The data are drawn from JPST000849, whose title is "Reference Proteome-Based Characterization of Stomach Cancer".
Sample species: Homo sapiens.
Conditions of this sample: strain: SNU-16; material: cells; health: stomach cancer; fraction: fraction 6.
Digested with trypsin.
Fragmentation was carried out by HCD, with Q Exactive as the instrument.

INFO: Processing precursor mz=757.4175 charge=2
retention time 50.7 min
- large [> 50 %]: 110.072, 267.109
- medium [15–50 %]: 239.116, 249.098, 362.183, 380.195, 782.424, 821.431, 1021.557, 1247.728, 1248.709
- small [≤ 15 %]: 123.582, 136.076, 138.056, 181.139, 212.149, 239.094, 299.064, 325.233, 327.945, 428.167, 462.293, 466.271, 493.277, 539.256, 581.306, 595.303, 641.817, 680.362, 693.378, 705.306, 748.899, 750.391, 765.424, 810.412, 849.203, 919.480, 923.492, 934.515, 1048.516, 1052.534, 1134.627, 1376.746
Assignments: {"212.149": "y2+", "325.233": "y3+", "462.293": "y4+", "750.391": "y7+", "821.431": "y8+", "934.515": "y9+", "1021.557": "y10+", "1134.627": "y11+", "1247.728": "y12+", "1376.746": "y13+", "267.109": "b2+", "380.195": "b3+", "493.277": "b4+", "1052.534": "b10+", "595.303": "b11++", "680.362": "b13++", "249.098": "b2-H2O+", "362.183": "b3-H2O+", "239.116": "a2+", "748.899": "precursor-NH3++", "110.072": "imm(H)"}
Assignment: HELLSLASSNHLGK(+8.01) (confidence 0.99)
Modifications: a heavy SILAC label on K14
Bond coverage: 11 of 13
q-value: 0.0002
Source protein: Eukaryotic translation initiation factor 3 subunit H (EIF3H, O15372)
Neutral mass: 1512.820 Da
Order taken from the database: S8-N10